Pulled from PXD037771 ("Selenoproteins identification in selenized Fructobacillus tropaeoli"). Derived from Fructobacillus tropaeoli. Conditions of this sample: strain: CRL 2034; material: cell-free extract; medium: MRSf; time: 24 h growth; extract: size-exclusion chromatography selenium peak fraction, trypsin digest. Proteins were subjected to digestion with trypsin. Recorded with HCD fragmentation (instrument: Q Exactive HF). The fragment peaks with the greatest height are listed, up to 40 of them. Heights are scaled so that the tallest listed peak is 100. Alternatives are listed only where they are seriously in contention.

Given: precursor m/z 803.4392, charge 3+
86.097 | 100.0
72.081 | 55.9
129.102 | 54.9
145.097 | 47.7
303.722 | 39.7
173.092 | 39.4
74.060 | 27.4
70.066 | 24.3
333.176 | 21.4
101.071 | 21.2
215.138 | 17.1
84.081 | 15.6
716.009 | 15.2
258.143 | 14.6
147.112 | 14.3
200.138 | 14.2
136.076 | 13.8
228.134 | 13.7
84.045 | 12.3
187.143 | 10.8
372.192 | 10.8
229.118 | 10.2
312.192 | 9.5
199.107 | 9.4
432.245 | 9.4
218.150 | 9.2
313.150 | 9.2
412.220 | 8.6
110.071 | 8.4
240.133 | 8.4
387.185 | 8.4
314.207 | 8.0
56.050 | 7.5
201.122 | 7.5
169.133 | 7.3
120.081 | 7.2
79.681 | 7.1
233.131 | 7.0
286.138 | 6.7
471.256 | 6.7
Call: TATGVEPTIIAKPEAPIMEGALAK [60%]
Neutral mass: 2407.296 Da
Ions assigned:
86.097 | 100.0 imm(L/I)
72.081 | 55.9 imm(V)
129.102 | 54.9 y1-H2O
145.097 | 47.7 a2
303.722 | 39.7 none
173.092 | 39.4 b2
74.060 | 27.4 y1++
70.066 | 24.3 imm(P)
333.176 | 21.4 none
101.071 | 21.2 none
215.138 | 17.1 TI internal
84.081 | 15.6 imm(K-NH3)
716.009 | 15.2 none
258.143 | 14.6 TGV internal
147.112 | 14.3 y1
200.138 | 14.2 y2-H2O
136.076 | 13.8 none
228.134 | 13.7 none
84.045 | 12.3 imm(E-H2O)
187.143 | 10.8 TI-CO internal
372.192 | 10.8 none
229.118 | 10.2 VE internal
312.192 | 9.5 PTI internal
199.107 | 9.4 PT internal
432.245 | 9.4 none
218.150 | 9.2 y2
313.150 | 9.2 b4-H2O
412.220 | 8.6 b5-H2O
110.071 | 8.4 none
240.133 | 8.4 TGV-H2O internal
387.185 | 8.4 TGVE internal
314.207 | 8.0 y3-NH3
56.050 | 7.5 none
201.122 | 7.5 y2-NH3
169.133 | 7.3 none
120.081 | 7.2 none
79.681 | 7.1 none
233.131 | 7.0 none
286.138 | 6.7 GVE internal
471.256 | 6.7 none